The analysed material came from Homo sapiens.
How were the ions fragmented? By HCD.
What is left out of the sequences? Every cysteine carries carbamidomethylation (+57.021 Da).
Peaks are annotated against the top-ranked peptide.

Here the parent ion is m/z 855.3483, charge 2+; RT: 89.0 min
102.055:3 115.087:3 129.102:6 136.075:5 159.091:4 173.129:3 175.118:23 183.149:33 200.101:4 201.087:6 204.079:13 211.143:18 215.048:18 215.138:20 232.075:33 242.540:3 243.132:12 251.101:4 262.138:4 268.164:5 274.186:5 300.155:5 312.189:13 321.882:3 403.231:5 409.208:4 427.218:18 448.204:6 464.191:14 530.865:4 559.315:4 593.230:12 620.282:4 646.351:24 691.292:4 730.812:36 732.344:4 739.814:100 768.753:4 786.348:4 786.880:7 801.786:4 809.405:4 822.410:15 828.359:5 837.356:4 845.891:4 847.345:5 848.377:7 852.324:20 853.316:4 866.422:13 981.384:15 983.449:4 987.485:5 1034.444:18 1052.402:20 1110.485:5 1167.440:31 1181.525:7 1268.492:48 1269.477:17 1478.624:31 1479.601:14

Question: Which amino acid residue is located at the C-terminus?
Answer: R, arginine.

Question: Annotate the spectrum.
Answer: 175.118: y1, 464.191: y3, 593.230: y4, 852.324: y6, 981.384: y7, 1052.402: y8, 1167.440: y9, 1268.492: y10, 691.292: y11^2, 1478.624: y12, 739.814: y12^2, 232.075: b2, 730.812: y12-H2O^2, 204.079: a2, 183.149: int(PL-CO), 201.087: int(AE), 211.143: int(PL), 215.138: int(LT), 312.189: int(PLT), 427.218: int(PLTD), 102.055: Imm-E

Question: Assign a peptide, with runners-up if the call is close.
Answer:
  ACPLTDAECVECER (very high, 99%)

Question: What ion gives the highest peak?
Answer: The peak at m/z 739.814 belongs to y12^2, i.e. the last 12 residues (PLTDAECVECER), charge 2+.

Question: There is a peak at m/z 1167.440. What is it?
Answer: Peak at m/z 1167.440, assigned y9: the last 9 residues (DAECVECER), charge 1+.

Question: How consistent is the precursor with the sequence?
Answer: m/z (calc) = 855.3500; error = -2.0 ppm.